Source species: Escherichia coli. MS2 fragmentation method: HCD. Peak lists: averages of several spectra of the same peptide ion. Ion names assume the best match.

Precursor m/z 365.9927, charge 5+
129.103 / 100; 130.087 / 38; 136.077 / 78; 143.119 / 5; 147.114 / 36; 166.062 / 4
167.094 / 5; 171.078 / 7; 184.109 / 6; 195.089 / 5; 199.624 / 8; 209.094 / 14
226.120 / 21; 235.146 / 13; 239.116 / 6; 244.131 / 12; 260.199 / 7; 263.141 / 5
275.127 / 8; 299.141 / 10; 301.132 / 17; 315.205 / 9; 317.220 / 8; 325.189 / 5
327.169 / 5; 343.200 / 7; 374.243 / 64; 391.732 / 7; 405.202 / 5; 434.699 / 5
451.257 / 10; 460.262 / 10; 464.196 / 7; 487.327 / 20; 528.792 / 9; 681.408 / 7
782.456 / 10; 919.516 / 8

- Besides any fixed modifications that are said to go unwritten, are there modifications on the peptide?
  No, none.

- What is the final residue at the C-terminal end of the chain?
  Lysine (K)

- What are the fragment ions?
  y1-H2O at 129.103; y1-NH3 at 130.087; Y immonium at 136.077; y1 at 147.114; internal GH-CO at 167.094; internal GH at 195.089; internal VY-CO at 235.146; internal HT at 239.116; internal DK at 244.131; y2 at 260.199; internal VY at 263.141; internal HH at 275.127; internal YH at 301.132; y3 at 317.220; b3-H2O at 327.169; internal DKV at 343.200; y4 at 374.243; y8++ at 391.732; y9-H2O++ at 451.257; y9++ at 460.262; internal YYH at 464.196; y5 at 487.327; y10++ at 528.792; y7 at 681.408; y8 at 782.456; y9 at 919.516

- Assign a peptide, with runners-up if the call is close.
  TDKVYYHHTGHIGGIK [almost certain, 99%]